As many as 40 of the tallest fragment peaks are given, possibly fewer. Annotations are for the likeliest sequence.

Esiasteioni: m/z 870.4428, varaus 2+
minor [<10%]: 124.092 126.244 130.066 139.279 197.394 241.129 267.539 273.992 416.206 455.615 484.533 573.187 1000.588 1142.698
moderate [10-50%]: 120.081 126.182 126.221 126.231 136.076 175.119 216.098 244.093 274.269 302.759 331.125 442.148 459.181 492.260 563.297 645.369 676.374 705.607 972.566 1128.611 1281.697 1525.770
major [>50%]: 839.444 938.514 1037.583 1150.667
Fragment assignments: 1037.58 [y9], 938.51 [y8], 1150.67 [y10], 839.44 [y7], 1281.70 [y11], 331.13 [b3], 563.30 [y5], 676.37 [y6], 459.18 [b4], 175.12 [y1], 136.08 [immonium Y], 244.09 [int(DQ)], 492.26 [y4], 216.10 [b2]
Match: TNDQMLVVYLASMVR
Confidence: secure, 99%
Modified residues: none | Monoisotopic mass: 1738.8746 Da | Precursor mass error: -2.0 ppm | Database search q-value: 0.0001 | From protein: 26S proteasome non-ATPase regulatory subunit 7 (Rpn8, P26270) | Organism: Drosophila melanogaster

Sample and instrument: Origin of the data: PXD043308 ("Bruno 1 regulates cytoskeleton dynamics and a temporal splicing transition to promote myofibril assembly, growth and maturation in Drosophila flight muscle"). Taxon: Drosophila melanogaster. Experimental condition: material: flight muscle. Digestion was done with trypsin. Tandem mass spectra were obtained on Q Exactive HF by means of HCD fragmentation.